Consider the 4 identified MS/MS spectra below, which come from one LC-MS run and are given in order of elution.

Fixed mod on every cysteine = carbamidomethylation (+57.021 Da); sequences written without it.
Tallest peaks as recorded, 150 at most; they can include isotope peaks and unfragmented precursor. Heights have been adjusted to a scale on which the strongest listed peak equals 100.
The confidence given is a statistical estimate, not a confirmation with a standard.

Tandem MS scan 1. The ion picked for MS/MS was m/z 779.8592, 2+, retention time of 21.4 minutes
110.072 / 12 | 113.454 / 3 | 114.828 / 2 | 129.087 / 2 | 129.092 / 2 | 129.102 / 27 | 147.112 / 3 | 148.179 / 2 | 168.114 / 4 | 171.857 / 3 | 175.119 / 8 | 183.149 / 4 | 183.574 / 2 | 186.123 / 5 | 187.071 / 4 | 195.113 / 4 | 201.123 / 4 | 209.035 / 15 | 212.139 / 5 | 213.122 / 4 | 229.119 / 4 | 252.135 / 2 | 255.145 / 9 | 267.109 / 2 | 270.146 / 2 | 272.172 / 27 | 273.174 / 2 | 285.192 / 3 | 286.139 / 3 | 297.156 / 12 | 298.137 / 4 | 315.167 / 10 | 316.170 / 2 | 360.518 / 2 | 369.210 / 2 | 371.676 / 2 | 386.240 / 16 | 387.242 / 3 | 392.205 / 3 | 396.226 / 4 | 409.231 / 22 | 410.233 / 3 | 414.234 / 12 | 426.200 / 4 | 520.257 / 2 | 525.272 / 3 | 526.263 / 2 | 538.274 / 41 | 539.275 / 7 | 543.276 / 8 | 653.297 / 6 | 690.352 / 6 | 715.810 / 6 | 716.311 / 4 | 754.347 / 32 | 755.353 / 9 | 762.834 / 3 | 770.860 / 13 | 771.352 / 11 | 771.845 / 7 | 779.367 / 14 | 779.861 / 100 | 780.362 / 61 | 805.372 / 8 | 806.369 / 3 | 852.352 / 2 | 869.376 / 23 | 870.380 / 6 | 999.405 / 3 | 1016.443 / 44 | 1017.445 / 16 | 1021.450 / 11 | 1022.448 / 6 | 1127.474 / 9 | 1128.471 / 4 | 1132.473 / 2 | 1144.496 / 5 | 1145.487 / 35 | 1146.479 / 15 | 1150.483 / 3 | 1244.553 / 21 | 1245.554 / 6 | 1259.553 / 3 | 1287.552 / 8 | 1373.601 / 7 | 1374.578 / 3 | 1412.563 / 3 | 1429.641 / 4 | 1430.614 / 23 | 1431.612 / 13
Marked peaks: 175.12: y1 +R, 272.17: y2 +P, 409.23: y3 +H, 538.27: y4 +E, 653.30: y5 +D, 754.35: y6 +T, 869.38: y7 +D, 1016.44: y8 +F, 1145.49: y9 +Q[Deamidated], 1244.55: y10 +V, 1373.60: y11 +E, 1430.61: y12 +G, 715.81: y12(2+), 186.12: b2 +KG, 315.17: b3 +E, 414.23: b4 +V, 543.28: b5 +Q[Deamidated], 690.35: b6 +F, 805.37: b7 +D, 1021.45: b9 +TD, 1150.48: b10 +E, 1287.55: b11 +H, 255.15: y2-NH3, 392.21: y3-NH3, 520.26: y4-H2O, 852.35: y7-NH3, 999.41: y8-NH3, 1127.47: y9-H2O, 168.11: b2-H2O, 297.16: b3-H2O, 298.14: b3-NH3, 396.23: b4-H2O, 525.27: b5-H2O, 1132.47: b10-H2O, 386.24: a4, 1259.55: a11, 770.86: parent-H2O(2+), 771.35: parent-NH3(2+), 779.86: parent(2+), 187.07: internal GE, 201.12: internal EV-CO, 229.12: internal EV, 267.11: internal EH, 286.14: internal GEV, 110.07: imm(H), 273.17: y2 iso1, 316.17: b3 iso1, 387.24: a4 iso1, 410.23: y3 iso1, 539.28: y4 iso1, 716.31: y12(2+) iso1, 755.35: y6 iso1, 780.36: parent(2+) iso1, 806.37: b7 iso1, 870.38: y7 iso1, 1017.45: y8 iso1, 1022.45: b9 iso1, 1128.47: y9-H2O iso1, 1245.55: y10 iso1, 1431.61: y12 iso1
Sequences that fit:
* KGEVQ[Deamidated]FDTDEHPR (prob. 99%)
Mods: deamidation on Q5; Precursor mass error: -1.3 ppm; Intensity explained: 83%

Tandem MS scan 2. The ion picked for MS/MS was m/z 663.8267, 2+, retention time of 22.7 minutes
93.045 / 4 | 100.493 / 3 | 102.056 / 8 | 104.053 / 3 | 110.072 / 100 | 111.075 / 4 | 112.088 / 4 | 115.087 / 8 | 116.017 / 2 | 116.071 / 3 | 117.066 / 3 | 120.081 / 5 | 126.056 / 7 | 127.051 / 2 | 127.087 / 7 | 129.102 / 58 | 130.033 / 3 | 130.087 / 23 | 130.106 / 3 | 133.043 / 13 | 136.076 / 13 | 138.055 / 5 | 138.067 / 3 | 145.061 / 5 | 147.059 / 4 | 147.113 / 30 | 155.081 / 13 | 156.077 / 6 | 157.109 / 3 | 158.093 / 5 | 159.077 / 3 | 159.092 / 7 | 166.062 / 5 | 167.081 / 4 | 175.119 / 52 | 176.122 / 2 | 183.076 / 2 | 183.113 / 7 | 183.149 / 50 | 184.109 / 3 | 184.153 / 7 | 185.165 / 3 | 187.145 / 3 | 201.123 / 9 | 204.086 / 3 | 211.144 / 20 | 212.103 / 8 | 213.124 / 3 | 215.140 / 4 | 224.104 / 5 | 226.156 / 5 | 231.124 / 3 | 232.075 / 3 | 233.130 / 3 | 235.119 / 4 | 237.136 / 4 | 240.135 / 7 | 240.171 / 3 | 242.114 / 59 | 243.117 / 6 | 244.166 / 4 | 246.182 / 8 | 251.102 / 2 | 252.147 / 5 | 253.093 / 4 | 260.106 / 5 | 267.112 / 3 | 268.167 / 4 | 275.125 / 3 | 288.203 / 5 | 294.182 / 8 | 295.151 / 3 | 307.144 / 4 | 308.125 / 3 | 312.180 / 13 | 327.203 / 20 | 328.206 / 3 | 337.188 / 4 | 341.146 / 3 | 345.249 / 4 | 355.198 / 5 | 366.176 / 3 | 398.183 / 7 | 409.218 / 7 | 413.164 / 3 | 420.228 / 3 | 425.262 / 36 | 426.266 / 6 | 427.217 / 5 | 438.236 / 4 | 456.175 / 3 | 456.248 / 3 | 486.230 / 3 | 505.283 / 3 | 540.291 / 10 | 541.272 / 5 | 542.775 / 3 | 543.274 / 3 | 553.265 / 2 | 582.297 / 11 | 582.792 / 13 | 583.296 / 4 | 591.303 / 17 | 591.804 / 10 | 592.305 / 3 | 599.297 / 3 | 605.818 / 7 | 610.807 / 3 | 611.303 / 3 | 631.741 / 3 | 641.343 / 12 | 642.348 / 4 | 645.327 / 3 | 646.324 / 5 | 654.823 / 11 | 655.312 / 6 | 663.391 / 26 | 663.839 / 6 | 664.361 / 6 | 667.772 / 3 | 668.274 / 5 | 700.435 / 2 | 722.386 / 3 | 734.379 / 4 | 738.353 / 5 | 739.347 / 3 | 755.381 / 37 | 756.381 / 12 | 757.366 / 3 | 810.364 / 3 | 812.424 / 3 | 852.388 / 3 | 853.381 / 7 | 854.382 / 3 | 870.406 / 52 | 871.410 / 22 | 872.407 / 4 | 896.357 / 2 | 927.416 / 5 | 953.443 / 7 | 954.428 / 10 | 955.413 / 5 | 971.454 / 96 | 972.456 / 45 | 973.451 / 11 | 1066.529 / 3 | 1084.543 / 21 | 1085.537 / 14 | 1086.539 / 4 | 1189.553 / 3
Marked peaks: 175.12: y1 +R, 312.18: y2 +H, 425.26: y3 +L, 540.29: y4 +D, 641.34: y5 +T, 755.38: y6 +N, 870.41: y7 +D, 971.45: y8 +T, 486.23: y8(2+), 1084.54: y9 +L, 542.78: y9(2+), 591.30: y10(2+) +P, 145.06: b2 +SG, 242.11: b3 +P, 355.20: b4 +L, 456.25: b5 +T, 157.11: y1-H2O, 158.09: y1-NH3, 295.15: y2-NH3, 738.35: y6-NH3, 852.39: y7-H2O, 853.38: y7-NH3, 953.44: y8-H2O, 954.43: y8-NH3, 1066.53: y9-H2O, 582.30: y10-H2O(2+), 582.79: y10-NH3(2+), 610.81: y11-H2O(2+), 127.05: b2-H2O, 224.10: b3-H2O, 337.19: b4-H2O, 438.24: b5-H2O, 553.27: b6-H2O, 117.07: a2, 327.20: a4, 654.82: parent-NH3(2+), 127.09: internal GP-CO, 155.08: internal GP, 183.15: internal PL-CO, 187.15: internal LT-CO, 211.14: internal PL, 215.14: internal LT, 268.17: internal GPL, 366.18: internal DLH, 427.22: internal PLTD, 110.07: imm(H), 112.09: imm(R-NH3), 111.08: imm(H) iso1, 176.12: y1 iso1, 184.15: internal PL-CO iso1, 243.12: b3 iso1, 328.21: a4 iso1, 426.27: y3 iso1, 543.27: y9(2+) iso1, 583.30: y10-NH3(2+) iso1, 591.80: y10(2+) iso1, 592.31: y10(2+) iso2, 611.30: y11-H2O(2+) iso1, 642.35: y5 iso1, 756.38: y6 iso1, 854.38: y7-NH3 iso1, 871.41: y7 iso1, 872.41: y7 iso2, 972.46: y8 iso1, 973.45: y8 iso2, 1085.54: y9 iso1, 1086.54: y9 iso2
Sequences that fit:
* SGPLTDNTDLHR isolated at M+1 (prob. 99%)
Mods: none; Intensity explained: 65%

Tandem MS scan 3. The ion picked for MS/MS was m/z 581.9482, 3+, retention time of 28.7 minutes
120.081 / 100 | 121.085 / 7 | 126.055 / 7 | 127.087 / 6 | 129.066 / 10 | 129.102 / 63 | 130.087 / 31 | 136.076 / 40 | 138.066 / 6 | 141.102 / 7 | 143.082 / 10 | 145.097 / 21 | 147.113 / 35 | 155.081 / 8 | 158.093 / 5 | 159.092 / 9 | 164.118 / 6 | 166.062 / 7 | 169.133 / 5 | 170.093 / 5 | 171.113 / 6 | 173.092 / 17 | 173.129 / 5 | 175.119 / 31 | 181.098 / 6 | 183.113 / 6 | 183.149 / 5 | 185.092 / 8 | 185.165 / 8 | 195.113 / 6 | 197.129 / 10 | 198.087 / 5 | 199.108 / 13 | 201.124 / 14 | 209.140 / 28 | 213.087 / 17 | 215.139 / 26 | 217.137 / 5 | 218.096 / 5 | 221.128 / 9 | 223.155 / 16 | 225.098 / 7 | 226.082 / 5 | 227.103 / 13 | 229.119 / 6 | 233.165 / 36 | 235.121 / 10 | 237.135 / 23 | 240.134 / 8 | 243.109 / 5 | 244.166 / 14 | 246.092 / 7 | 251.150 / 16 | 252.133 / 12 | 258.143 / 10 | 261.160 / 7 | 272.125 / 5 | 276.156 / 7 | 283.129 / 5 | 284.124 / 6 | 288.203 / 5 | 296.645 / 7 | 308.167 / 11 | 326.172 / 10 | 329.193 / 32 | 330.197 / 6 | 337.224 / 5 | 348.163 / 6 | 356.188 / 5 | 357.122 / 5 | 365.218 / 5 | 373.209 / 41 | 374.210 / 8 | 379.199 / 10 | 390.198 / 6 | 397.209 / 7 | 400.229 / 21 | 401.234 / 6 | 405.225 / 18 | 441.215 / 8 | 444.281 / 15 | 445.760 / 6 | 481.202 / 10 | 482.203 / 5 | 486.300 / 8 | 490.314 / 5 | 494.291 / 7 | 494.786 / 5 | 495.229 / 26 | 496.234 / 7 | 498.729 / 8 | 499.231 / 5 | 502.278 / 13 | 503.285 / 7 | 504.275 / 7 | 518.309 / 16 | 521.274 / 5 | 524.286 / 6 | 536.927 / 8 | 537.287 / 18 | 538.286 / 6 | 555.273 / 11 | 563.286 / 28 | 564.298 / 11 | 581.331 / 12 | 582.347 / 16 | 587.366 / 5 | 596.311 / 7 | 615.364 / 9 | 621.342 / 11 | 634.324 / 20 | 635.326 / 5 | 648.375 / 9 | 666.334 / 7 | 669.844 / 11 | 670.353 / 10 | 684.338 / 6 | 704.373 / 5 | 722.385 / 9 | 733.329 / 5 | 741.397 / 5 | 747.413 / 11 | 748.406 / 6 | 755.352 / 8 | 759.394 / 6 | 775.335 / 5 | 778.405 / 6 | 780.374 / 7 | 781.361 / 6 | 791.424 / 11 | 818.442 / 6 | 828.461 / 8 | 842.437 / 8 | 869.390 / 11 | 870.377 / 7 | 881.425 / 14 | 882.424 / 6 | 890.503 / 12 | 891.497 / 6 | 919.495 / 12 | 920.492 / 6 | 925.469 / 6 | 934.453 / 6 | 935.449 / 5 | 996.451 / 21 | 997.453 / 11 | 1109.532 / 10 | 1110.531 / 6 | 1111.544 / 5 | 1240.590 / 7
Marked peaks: 175.12: y1 +R, 329.19: y3 +PG, 400.23: y4 +A, 537.29: y5 +H, 666.33: y6 +E, 780.37: y7 +N, 881.43: y8 +T, 441.22: y8(2+), 996.45: y9 +D, 498.73: y9(2+), 1109.53: y10 +I, 555.27: y10(2+), 1240.59: y11 +M, 261.16: b2 +FL, 158.09: y1-NH3, 733.33: y13-NH3(2+), 233.17: a2, 482.20: internal TNEH, 120.08: imm(F), 121.09: imm(F) iso1, 330.20: y3 iso1, 401.23: y4 iso1, 499.23: y9(2+) iso1, 538.29: y5 iso1, 882.42: y8 iso1, 997.45: y9 iso1, 1110.53: y10 iso1
Sequences that fit:
* FLQNMIDTNEHAPGR isolated at M+1 (prob. 95%)
Mods: none; Intensity explained: 24%

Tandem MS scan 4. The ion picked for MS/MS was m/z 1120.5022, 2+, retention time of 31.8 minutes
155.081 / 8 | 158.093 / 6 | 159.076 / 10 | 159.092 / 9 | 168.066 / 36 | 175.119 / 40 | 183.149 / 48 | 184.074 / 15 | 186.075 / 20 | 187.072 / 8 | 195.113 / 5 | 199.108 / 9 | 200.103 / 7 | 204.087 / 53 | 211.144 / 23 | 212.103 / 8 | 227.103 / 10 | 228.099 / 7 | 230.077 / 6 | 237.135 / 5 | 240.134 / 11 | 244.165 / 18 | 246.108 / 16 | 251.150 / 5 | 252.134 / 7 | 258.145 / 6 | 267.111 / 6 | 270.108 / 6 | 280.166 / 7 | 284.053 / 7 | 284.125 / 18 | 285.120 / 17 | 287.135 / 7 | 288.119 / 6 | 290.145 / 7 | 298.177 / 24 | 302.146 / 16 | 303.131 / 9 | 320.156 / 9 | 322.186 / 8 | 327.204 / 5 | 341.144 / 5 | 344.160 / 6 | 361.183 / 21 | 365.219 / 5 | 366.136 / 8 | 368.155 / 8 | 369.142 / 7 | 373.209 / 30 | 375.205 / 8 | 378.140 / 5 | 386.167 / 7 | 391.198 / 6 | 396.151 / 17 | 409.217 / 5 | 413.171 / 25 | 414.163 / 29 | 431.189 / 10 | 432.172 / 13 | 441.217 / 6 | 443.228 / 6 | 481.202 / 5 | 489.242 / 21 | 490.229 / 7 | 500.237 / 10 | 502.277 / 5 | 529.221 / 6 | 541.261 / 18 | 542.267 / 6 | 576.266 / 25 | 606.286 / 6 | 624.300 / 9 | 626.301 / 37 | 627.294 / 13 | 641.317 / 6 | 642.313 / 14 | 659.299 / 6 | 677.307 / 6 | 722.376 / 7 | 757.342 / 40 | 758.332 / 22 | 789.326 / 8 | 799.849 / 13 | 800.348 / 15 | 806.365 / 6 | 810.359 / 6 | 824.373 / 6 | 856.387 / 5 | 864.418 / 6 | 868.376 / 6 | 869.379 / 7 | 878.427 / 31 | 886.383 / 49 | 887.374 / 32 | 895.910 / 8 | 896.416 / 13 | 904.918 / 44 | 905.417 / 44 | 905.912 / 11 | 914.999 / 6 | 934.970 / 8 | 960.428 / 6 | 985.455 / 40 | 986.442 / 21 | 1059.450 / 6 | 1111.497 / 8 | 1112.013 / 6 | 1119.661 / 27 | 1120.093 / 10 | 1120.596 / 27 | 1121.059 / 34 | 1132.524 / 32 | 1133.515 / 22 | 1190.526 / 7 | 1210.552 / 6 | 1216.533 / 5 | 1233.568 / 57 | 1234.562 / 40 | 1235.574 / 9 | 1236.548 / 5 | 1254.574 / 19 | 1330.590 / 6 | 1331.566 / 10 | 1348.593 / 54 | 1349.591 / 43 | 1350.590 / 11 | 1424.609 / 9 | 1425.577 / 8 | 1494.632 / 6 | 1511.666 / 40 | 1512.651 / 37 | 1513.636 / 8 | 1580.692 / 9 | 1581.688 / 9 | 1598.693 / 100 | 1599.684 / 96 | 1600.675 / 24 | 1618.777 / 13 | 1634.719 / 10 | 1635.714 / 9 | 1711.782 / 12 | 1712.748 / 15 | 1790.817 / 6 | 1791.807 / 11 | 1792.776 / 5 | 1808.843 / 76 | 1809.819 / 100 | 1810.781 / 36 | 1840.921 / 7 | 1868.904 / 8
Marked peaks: 175.12: y1 +R, 290.15: y2 +D, 361.18: y3 +A, 489.24: y4 +Q, 626.30: y5 +H, 757.34: y6 +M, 886.38: y7 +E, 985.46: y8 +V, 1132.52: y9 +F, 1233.57: y10 +T, 1348.59: y11 +D, 1511.67: y12 +Y, 1598.69: y13 +S, 799.85: y13(2+), 1711.78: y14 +I, 856.39: y14(2+), 1808.84: y15 +P, 904.92: y15(2+), 246.11: b3 +SGT, 303.13: b4 +G, 432.17: b5 +Q[Deamidated], 529.22: b6 +P, 642.31: b7 +I, 158.09: y1-NH3, 344.16: y3-NH3, 868.38: y7-H2O, 1216.53: y10-NH3, 1330.59: y11-H2O, 1331.57: y11-NH3, 1494.63: y12-NH3, 1580.69: y13-H2O, 1790.82: y15-H2O, 1791.81: y15-NH3, 895.91: y15-H2O(2+), 960.43: y16-H2O(2+), 228.10: b3-H2O, 285.12: b4-H2O, 414.16: b5-H2O, 624.30: b7-H2O, 1111.50: parent-H2O(2+), 159.08: internal GT, 183.15: internal PI-CO, 187.07: internal GQ[Deamidated], 199.11: internal Q[Deamidated]P-CO, 200.10: internal QA, 211.14: internal PI, 227.10: internal Q[Deamidated]P, 270.11: internal TGQ[Deamidated]-H2O, 280.17: internal PIS-H2O, 284.13: internal GQ[Deamidated]P, 288.12: internal TGQ[Deamidated], 298.18: internal PIS, 576.27: internal PISYD, 800.35: y13(2+) iso1, 896.42: y15-H2O(2+) iso1, 905.42: y15(2+) iso1, 905.91: y15(2+) iso2, 1234.56: y10 iso1, 1235.57: y10 iso2, 1349.59: y11 iso1, 1350.59: y11 iso2, 1581.69: y13-H2O iso1, 1599.68: y13 iso1, 1600.68: y13 iso2
Sequences that fit:
* SGTGQ[Deamidated]PISYDTFVEMHQADR (prob. 90%)
* SGTGQPISYDTFVEMHQADR isolated at M+1 (prob. 10%)
Mods: deamidation on Q5; Precursor mass error: +2.1 ppm; Intensity explained: 56%

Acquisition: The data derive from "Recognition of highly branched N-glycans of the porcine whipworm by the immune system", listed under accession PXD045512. The sample derives from Trichuris suis. SDS-PAGE band excised, reduced, alkylated, in-gel trypsin digestion; nano-LC on Acclaim PepMap C18 (25 cm) with acetonitrile/formic acid gradient; Q Exactive HF Orbitrap, positive mode, top-10 HCD data-dependent acquisition. Digest: trypsin.